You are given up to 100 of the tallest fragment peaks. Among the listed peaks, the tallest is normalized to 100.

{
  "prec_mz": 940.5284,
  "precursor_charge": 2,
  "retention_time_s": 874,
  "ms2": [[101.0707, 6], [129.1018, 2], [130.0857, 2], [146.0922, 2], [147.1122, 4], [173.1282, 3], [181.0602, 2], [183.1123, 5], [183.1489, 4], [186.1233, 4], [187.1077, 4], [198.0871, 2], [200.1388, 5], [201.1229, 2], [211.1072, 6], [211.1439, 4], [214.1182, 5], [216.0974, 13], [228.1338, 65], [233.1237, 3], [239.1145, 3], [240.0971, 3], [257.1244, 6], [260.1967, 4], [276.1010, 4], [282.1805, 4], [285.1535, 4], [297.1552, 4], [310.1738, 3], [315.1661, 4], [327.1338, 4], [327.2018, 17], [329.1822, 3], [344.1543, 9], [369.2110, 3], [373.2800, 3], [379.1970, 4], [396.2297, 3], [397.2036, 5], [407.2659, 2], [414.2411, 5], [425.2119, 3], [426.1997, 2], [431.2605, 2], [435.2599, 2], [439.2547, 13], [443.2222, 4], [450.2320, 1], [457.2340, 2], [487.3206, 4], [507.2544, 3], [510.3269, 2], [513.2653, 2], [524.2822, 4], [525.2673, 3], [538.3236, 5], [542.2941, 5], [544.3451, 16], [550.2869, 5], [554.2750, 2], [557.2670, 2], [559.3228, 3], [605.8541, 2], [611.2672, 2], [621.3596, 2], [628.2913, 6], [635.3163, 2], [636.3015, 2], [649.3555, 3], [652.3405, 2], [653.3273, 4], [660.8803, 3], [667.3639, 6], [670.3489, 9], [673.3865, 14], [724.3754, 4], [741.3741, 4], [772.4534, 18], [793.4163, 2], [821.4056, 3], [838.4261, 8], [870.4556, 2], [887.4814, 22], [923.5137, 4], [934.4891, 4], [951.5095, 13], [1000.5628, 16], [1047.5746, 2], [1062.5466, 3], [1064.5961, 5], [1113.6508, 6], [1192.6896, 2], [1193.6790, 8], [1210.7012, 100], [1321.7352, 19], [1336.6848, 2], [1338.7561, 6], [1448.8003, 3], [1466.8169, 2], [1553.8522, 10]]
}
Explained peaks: 147.11 -> y1 +K, 260.20 -> y2 +I, 373.28 -> y3 +L, 487.32 -> y4 +N, 544.35 -> y5 +G, 673.39 -> y6 +E, 772.45 -> y7 +V, 887.48 -> y8 +D, 1000.56 -> y9 +L, 1113.65 -> y10 +L, 1210.70 -> y11 +P, 605.85 -> y11++, 1338.76 -> y12 +Q, 1466.82 -> y13 +Q, 1553.85 -> y14 +S, 228.13 -> b2 +LN, 327.20 -> b3 +V, 542.29 -> b5 +SQ, 670.35 -> b6 +Q, 129.10 -> y1-H2O, 130.09 -> y1-NH3, 870.46 -> y8-NH3, 1192.69 -> y11-H2O, 1193.68 -> y11-NH3, 1321.74 -> y12-NH3, 660.88 -> y12-H2O++, 1448.80 -> y13-H2O, 211.11 -> b2-NH3, 310.17 -> b3-NH3, 397.20 -> b4-NH3, 524.28 -> b5-H2O, 525.27 -> b5-NH3, 652.34 -> b6-H2O, 653.33 -> b6-NH3, 200.14 -> a2, 183.15 -> int PL-CO, 186.12 -> int NV-CO, 187.11 -> int VS, 198.09 -> int SQ-H2O, 211.14 -> int PL, 214.12 -> int NV, 216.10 -> int SQ, 257.12 -> int QQ, 285.15 -> int GNL, 297.16 -> int VSQ-H2O, 315.17 -> int VSQ, 344.15 -> int SQQ, 439.25 -> int PLLD, 443.22 -> int VSQQ, 538.32 -> int PLLDV, 667.36 -> int PLLDVE, 101.07 -> imm(Q)
Candidates, best first:
1) LNVSQQPLLDVEGNLIK: 0.99
Mods: none; Molecular formula: C83H142N22O27; Theoretical neutral mass: 1879.0415 Da; Mass error: +0.4 ppm; Intensity explained: 76%; Bond coverage: 15 of 16; Precursor neutral mass: 1879.042 Da; Order not fixed by the main ion series: L1-N2

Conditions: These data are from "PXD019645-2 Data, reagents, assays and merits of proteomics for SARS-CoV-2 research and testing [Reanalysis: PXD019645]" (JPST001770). The digesting enzyme was trypsin. Acquired on Orbitrap Fusion Lumos.